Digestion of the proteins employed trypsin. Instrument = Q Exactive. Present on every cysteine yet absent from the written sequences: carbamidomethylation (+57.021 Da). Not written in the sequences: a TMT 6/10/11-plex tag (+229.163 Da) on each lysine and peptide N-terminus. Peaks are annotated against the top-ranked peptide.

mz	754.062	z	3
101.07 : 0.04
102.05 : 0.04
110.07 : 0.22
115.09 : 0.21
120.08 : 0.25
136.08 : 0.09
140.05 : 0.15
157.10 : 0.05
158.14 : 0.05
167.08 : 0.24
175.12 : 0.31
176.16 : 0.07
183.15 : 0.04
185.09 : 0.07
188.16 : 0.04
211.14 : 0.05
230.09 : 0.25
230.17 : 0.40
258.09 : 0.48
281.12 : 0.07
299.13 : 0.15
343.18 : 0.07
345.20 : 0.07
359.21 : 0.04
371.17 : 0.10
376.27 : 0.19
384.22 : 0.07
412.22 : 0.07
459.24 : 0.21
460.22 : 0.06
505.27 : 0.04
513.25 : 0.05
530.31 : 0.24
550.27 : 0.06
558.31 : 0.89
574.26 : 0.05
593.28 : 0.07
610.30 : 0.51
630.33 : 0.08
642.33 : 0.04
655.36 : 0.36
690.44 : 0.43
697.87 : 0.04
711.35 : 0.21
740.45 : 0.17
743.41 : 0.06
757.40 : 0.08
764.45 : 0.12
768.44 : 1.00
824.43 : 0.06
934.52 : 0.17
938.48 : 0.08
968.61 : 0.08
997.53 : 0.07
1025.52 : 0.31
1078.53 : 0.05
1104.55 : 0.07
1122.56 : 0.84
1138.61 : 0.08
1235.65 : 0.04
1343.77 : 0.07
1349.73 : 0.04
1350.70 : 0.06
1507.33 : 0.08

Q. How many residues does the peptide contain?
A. Residues: 19.

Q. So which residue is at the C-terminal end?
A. R, arginine.

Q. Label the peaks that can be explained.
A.
175.12 → y1 +R
513.25 → y5
610.30 → y6 +P
711.35 → y7 +T
824.43 → y8 +L
938.48 → y9 +N
1122.56 → y11 +PS
345.20 → b1 +D
459.24 → b2 +N
558.31 → b3 +V
655.36 → b4 +P
768.44 → b5 +L
1025.52 → b7 +PC
1138.61 → b8 +I
593.28 → y6-NH3
1104.55 → y11-H2O
530.31 → a3
740.45 → a5
997.53 → a7
157.10 → int PS-CO
167.08 → int PS-H2O
183.15 → int PL-CO
185.09 → int PS
211.14 → int PL
230.09 → int PC-CO
258.09 → int PC
281.12 → int PSN-H2O
299.13 → int PSN
371.17 → int LPC
412.22 → int IPSN
110.07 → imm. H
230.17 → whole tag

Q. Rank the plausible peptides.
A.
1. DNVPLPCIPSNLTPGSGHR: 99%

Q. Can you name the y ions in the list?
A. y1, y5, y6, y7, y8, y9 and y11.